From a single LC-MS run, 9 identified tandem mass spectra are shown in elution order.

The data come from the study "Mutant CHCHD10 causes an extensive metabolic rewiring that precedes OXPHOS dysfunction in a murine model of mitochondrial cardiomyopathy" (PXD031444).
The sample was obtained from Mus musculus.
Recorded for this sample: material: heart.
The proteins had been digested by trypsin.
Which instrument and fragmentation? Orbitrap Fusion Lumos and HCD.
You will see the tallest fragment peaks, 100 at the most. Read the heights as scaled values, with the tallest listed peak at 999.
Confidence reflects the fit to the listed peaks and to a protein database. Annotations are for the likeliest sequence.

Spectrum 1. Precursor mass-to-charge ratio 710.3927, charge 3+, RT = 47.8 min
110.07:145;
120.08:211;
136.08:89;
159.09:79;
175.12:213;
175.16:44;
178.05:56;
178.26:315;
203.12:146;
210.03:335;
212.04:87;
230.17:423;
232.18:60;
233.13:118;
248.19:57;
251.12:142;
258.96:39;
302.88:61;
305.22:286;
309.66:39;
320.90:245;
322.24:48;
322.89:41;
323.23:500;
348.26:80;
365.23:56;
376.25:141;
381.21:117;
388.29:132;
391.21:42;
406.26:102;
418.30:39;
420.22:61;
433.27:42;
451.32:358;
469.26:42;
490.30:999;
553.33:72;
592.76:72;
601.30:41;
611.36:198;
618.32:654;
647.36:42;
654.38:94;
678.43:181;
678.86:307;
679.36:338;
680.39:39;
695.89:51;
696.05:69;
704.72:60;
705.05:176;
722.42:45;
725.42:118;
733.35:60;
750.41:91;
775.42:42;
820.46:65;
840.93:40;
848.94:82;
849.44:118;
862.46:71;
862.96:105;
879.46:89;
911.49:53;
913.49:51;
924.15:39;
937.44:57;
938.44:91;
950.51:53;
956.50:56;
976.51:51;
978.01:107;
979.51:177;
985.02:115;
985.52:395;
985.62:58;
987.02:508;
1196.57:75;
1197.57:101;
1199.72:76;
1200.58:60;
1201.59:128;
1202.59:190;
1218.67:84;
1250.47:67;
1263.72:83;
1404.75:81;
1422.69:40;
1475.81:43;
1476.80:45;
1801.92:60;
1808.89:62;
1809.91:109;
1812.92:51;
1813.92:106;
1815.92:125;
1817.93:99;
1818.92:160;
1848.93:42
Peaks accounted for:
H immonium 110.07
F immonium 120.08
W immonium 159.09
whole tag 305.22
b1 406.26
y1 451.32
b2 553.33
b3 654.38
prec-17^3+ 704.72
b4 725.42
y11^2+ 862.46
y11^2+ isotope 862.96
b5 911.49
y7 1218.67
y8 1404.75
y9 1475.81
y9 isotope 1476.80
Assignment: [TMTpro]-TFTAWC[Carbamidomethyl]NSHLRK[TMTpro] (prob. 0.90)

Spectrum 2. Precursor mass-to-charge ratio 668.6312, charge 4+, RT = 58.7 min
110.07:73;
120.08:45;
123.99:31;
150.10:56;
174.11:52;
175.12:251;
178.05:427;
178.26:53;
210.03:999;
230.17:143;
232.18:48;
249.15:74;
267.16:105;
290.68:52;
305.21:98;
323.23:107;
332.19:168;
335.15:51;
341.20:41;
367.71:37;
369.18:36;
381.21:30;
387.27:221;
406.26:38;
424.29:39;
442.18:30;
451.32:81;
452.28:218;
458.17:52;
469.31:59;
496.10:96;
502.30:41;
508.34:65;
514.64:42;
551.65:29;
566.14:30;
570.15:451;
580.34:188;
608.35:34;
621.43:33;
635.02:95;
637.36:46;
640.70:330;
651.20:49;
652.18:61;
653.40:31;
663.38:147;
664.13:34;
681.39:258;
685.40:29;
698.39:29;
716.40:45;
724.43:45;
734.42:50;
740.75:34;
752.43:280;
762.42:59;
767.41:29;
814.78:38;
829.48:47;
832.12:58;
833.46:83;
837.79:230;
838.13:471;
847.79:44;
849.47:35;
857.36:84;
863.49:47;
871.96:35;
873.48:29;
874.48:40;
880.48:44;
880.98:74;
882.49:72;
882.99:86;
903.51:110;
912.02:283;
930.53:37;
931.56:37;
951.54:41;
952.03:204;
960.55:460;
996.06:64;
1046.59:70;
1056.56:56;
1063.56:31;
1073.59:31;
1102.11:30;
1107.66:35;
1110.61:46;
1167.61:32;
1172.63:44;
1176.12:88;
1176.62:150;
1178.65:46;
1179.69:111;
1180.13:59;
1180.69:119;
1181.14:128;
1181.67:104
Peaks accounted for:
F immonium 120.08
y1 175.12
whole tag 305.21
y3 387.27
a1 424.29
b1 452.28
y4 502.30
b2 580.34
y13^3+ 608.35
y14^3+ 640.70
a3 653.40
b3-18 663.38
prec-18^4+ 664.13
b3 681.39
a4 724.43
b4-18 734.42
y17^3+ 740.75
b4 752.43
b15^3+ 762.42
y12^2+ 863.49
y13-17^2+ 903.51
y13^2+ 912.02
y14-18^2+ 951.54
y14-17^2+ 952.03
y14^2+ 960.55
y15^2+ 996.06
y16^2+ 1046.59
y9-17 1056.56
y9 1073.59
y17-17^2+ 1102.11
y17^2+ 1110.61
Assignment: [TMTpro]-FQTAPPGK[TMTpro]YPNGFRDVLR (prob. 0.99)

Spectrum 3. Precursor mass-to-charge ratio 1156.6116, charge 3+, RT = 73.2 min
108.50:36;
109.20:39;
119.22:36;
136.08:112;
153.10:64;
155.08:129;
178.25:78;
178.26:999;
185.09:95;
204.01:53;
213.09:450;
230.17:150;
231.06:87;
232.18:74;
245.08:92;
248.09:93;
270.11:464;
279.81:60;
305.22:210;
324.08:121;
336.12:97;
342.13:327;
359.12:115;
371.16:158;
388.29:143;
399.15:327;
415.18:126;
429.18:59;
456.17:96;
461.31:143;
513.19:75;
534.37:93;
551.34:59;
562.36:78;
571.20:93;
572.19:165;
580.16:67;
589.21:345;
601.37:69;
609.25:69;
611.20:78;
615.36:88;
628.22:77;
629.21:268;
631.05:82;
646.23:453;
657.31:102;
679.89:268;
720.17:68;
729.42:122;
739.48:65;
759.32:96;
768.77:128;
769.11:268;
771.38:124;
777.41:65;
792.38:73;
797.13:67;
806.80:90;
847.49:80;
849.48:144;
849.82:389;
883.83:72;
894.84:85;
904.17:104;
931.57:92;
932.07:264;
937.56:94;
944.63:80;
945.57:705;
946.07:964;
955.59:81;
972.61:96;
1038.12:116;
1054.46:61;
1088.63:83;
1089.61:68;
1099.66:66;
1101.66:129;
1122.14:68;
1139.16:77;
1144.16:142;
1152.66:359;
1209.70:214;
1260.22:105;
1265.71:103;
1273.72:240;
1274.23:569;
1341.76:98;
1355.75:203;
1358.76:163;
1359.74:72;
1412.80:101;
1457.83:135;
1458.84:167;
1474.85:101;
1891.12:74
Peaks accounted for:
Y immonium 136.08
y2-17 231.06
y2 248.09
internal-GPD 270.11
whole tag 305.22
internal-PDE 342.13
y3-18 359.12
internal-GPDE 399.15
internal-PSTE 415.18
internal-PDEN 456.17
b1 461.31
a2 534.37
b2 562.36
y5-18 571.20
y5-17 572.19
y5 589.21
b8^2+ 615.36
y6-18 628.22
y6-17 629.21
y6 646.23
internal-PSTELE 657.31
b9^2+ 679.89
b10^2+ 729.42
y7 759.32
b11^2+ 945.57
b11^2+ isotope 946.07
b6-17 955.59
b6 972.61
b7 1101.66
b15^2+ 1152.66
b17^2+ 1273.72
b17^2+ isotope 1274.23
b9 1358.76
b10 1457.83
b10 isotope 1458.84
Assignment: [TMTpro]-RTPSLLEQEVK[TMTpro]PSTELEYLGPDEND (prob. 0.99)

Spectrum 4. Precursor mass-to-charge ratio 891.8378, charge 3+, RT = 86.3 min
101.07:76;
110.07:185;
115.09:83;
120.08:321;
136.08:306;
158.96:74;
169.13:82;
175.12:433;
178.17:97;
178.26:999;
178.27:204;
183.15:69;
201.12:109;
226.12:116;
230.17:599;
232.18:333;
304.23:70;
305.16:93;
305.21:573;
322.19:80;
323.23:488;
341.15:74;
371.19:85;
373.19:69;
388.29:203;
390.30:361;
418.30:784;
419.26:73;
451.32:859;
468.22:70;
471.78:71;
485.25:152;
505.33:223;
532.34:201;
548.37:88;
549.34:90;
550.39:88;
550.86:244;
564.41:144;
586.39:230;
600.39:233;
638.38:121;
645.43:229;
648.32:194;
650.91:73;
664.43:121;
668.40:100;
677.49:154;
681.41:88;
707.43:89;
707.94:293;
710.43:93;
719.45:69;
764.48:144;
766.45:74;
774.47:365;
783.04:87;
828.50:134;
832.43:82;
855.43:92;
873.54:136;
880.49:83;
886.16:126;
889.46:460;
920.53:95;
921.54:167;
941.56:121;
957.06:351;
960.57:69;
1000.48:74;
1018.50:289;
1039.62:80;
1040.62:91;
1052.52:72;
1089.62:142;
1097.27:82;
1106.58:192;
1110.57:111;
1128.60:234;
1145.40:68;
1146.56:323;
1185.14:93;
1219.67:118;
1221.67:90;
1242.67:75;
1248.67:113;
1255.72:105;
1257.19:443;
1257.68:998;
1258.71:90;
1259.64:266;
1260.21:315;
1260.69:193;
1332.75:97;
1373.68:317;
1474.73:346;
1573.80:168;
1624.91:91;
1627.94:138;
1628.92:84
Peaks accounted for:
Q immonium 101.07
F immonium 120.08
Y immonium 136.08
y1 175.12
y2-17 305.16
whole tag 305.21
y2 322.19
internal-LQE 371.19
a1 390.30
b1 418.30
y3-17 468.22
y3 485.25
b2 505.33
b4^2+ 550.86
b5^2+ 600.39
y4 648.32
b6^2+ 650.91
b3 668.40
b7^2+ 707.94
b8^2+ 764.48
b9^2+ 828.50
y6 832.43
prec-17^3+ 886.16
y7 889.46
b11^2+ 921.54
b12^2+ 957.06
y8-18 1000.48
y8 1018.50
y16^2+ 1128.60
y9 1146.56
y10 1259.64
y11 1373.68
y12 1474.73
y13 1573.80
Assignment: [TMTpro]-LSYK[TMTpro]VTNLQEGAIYYFR (prob. 0.99)

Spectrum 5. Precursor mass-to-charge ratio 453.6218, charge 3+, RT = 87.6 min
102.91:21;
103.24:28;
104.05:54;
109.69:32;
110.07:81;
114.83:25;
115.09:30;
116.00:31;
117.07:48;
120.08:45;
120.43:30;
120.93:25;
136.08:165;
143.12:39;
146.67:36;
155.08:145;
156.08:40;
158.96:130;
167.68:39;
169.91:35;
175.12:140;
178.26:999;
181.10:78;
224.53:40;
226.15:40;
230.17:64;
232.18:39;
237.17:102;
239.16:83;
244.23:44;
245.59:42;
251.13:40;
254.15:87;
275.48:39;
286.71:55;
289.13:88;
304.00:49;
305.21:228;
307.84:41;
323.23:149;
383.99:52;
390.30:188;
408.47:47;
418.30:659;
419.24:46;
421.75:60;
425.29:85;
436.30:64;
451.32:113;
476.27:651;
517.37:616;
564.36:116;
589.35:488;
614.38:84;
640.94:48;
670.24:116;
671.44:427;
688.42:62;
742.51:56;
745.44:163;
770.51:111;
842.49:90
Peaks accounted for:
M immonium 104.05
internal-PG 155.08
y1 175.12
internal-VPG 254.15
y2-17 289.13
whole tag 305.21
a1 390.30
b1 418.30
y3 419.24
y8^2+ 421.75
y4 476.27
b2 517.37
y5 589.35
b4 671.44
y6 688.42
a5 742.51
y7 745.44
b5 770.51
y8 842.49
Assignment: [TMTpro]-IVPGVIGLMR (prob. 0.99)

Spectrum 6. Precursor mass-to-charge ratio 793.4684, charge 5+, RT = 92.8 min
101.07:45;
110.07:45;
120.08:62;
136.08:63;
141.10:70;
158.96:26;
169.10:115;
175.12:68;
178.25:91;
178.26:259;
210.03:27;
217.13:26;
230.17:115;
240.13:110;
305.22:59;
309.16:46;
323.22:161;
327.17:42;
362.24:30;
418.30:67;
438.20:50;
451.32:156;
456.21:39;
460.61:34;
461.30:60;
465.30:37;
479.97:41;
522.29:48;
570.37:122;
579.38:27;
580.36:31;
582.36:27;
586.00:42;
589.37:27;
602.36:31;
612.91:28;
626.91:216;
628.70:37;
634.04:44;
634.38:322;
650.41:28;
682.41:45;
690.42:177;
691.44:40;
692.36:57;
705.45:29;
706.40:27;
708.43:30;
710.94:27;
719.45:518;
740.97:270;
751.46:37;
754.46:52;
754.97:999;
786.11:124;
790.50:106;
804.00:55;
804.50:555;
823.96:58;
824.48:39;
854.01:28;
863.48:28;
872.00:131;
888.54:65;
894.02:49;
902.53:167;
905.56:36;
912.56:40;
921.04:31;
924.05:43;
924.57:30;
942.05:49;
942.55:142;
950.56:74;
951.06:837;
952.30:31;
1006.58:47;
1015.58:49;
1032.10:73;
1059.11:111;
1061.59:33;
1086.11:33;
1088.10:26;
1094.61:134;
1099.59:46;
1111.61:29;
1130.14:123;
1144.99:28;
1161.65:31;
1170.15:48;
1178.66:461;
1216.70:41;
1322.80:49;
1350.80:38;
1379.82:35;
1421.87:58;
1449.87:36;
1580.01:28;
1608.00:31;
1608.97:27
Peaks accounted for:
Q immonium 101.07
F immonium 120.08
internal-PA-28 141.10
internal-PA 169.10
y1 175.12
internal-PAA 240.13
whole tag 305.22
internal-PAAS 327.17
b1 362.24
internal-PAASE 456.21
y8^3+ 460.61
b2 461.30
b7^2+ 465.30
internal-PPVLD 522.29
b9^2+ 570.37
b4 589.37
b10^2+ 626.91
y13^3+ 634.38
y8^2+ 690.42
y5 692.36
y15^3+ 706.40
b12-17^2+ 710.94
b12^2+ 719.45
b13^2+ 754.97
y18^3+ 786.11
b14^2+ 804.50
y11^2+ 854.01
b16^2+ 888.54
y12-17^2+ 894.02
y12^2+ 902.53
b7-17 912.56
b17^2+ 924.05
y13-18^2+ 942.05
y13-17^2+ 942.55
y13^2+ 951.06
y14-18^2+ 1006.58
y14^2+ 1015.58
b19^2+ 1032.10
y15^2+ 1059.11
y16-17^2+ 1086.11
y16^2+ 1094.61
y17^2+ 1130.14
y18^2+ 1178.66
y8 1379.82
a14 1580.01
b14 1608.00
Assignment: [TMTpro]-GVAGALRPLLQGAVPAASEPPVLDVK[TMTpro]RPFLC[Carbamidomethyl]R (prob. 0.99)

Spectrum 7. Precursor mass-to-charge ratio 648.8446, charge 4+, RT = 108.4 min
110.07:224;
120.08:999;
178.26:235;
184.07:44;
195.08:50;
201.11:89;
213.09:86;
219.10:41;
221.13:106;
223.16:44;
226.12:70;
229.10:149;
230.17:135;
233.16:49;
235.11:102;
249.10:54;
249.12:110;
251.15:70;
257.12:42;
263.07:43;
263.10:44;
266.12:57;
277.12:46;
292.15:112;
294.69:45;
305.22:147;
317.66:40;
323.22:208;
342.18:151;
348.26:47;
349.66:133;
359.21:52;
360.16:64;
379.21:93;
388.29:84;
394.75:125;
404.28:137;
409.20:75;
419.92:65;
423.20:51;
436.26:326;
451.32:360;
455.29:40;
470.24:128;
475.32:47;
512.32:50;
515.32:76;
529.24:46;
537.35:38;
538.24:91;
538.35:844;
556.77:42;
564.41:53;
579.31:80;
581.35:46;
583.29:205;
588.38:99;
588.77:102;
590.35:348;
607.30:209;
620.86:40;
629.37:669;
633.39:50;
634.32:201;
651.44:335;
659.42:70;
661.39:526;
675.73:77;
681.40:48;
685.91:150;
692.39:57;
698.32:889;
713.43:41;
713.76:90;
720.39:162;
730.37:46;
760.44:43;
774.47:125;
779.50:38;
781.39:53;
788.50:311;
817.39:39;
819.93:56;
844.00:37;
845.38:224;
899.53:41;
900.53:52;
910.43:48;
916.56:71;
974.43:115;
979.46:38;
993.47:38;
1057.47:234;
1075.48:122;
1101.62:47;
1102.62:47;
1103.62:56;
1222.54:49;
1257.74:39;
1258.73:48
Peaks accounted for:
H immonium 110.07
F immonium 120.08
internal-PM-28 201.11
internal-TF-28 221.13
internal-HI-28 223.16
internal-PM 229.10
internal-DF-28 235.11
internal-TF 249.12
internal-HI 251.15
internal-M[Oxidation]D 263.07
internal-DF 263.10
internal-QH 266.12
internal-FE 277.12
whole tag 305.22
internal-LPM 342.18
internal-LQH 379.21
y4^2+ 394.75
y8^3+ 419.92
b1 436.26
y1 451.32
internal-PMLQ 470.24
y6^2+ 515.32
y2 538.35
b2 583.29
internal-PMLQH 607.30
y8-17^2+ 620.86
y8^2+ 629.37
b3-64 634.32
y3 651.44
y9^2+ 685.91
b3 698.32
internal-PMLQHI 720.39
b4-64 781.39
y4 788.50
a4 817.39
b4 845.38
y5-17 899.53
b5-64 910.43
y5 916.56
b5 974.43
b6-18 1057.47
b6 1075.48
b7 1222.54
y8 1257.74
y8 isotope 1258.73
Assignment: [TMTpro]-MM[Oxidation]DFETFLPMLQHISK[TMTpro] (prob. 0.95)

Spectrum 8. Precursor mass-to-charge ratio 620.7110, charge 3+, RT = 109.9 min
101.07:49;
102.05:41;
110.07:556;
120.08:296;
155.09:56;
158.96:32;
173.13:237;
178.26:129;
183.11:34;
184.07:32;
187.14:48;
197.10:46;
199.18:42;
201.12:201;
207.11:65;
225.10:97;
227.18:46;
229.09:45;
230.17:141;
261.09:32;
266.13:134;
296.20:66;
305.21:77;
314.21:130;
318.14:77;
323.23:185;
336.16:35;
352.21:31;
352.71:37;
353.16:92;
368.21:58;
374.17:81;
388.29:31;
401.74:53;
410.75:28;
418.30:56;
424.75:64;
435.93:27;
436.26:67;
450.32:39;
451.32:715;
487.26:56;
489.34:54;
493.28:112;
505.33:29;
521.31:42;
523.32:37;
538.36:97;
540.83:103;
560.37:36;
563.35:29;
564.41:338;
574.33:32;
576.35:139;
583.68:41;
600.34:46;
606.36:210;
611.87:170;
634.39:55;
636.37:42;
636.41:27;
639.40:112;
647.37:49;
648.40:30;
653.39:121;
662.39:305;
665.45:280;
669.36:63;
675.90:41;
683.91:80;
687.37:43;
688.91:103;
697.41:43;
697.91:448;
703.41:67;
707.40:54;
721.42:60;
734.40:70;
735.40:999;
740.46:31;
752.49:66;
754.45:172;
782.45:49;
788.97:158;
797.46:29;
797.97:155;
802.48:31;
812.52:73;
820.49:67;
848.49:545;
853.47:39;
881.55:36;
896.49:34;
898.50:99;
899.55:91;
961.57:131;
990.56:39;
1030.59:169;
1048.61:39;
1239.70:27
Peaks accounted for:
E immonium 102.05
F immonium 120.08
internal-ILS-18 296.20
whole tag 305.21
internal-ILS 314.21
internal-SFT-18 318.14
internal-SFT 336.16
b1 436.26
y1 451.32
b2 493.28
y2 564.41
b3 606.36
y3 665.45
b4 735.40
y4 812.52
a5 820.49
b5 848.49
y5-18 881.55
y5 899.55
b6 961.57
b7-18 1030.59
b7 1048.61
Assignment: [TMTpro]-MGIEILSFTIK[TMTpro] (prob. 0.99)

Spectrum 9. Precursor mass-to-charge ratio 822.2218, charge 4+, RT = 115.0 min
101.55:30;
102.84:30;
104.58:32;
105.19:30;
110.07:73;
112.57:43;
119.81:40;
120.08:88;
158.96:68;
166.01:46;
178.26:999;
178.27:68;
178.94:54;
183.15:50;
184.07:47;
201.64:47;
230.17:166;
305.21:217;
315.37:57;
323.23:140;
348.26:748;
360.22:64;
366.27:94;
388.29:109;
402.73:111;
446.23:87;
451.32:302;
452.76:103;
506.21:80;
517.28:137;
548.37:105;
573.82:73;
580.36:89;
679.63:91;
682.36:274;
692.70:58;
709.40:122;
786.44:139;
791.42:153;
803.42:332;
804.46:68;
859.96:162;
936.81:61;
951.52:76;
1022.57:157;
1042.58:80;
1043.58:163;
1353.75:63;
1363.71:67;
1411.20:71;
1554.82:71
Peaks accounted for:
whole tag 305.21
b4^2+ 402.73
y1 451.32
y2 580.36
b9^2+ 682.36
y3 709.40
b4-18 786.44
b11^2+ 803.42
b12^2+ 859.96
y6 1022.57
b18^2+ 1353.75
b9 1363.71
Assignment: [TMTpro]-ERVDELTTDLEILK[TMTpro]AEIEEK[TMTpro] (prob. 0.90)